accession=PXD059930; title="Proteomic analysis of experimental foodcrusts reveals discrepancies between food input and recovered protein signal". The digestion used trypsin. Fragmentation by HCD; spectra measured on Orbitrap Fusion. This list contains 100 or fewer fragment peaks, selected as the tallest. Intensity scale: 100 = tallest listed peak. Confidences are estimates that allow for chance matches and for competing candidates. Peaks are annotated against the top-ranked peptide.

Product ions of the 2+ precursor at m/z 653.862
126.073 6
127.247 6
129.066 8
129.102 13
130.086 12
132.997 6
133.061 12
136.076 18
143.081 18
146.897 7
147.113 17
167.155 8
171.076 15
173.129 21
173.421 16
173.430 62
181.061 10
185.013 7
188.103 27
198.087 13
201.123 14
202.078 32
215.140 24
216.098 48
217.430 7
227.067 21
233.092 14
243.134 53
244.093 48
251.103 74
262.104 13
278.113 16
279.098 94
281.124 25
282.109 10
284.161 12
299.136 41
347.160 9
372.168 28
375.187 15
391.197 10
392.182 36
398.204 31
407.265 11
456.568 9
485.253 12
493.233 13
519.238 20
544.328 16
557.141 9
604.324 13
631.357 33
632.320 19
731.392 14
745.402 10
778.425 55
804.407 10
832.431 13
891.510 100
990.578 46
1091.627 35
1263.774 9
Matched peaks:
  147.113 y1
  407.265 y3
  544.328 y4
  631.357 y5
  778.425 y6
  891.510 y7
  990.578 y8
  1091.627 y9
  216.098 b2
  129.102 y1-H2O
  130.086 y1-NH3
  198.087 b2-H2O
  299.136 b3-H2O
  398.204 b4-H2O
  188.103 a2
  372.168 int(FSH)
  485.253 int(LFSH)
  519.238 int(FSHF)
Assignment: NTTVLFSHFIK (confidence 0.99)
Formula: C62H95N15O16; Monoisotopic mass: 1305.7081 Da; Share of listed intensity explained: 39%; Bonds covered: 8 of 10; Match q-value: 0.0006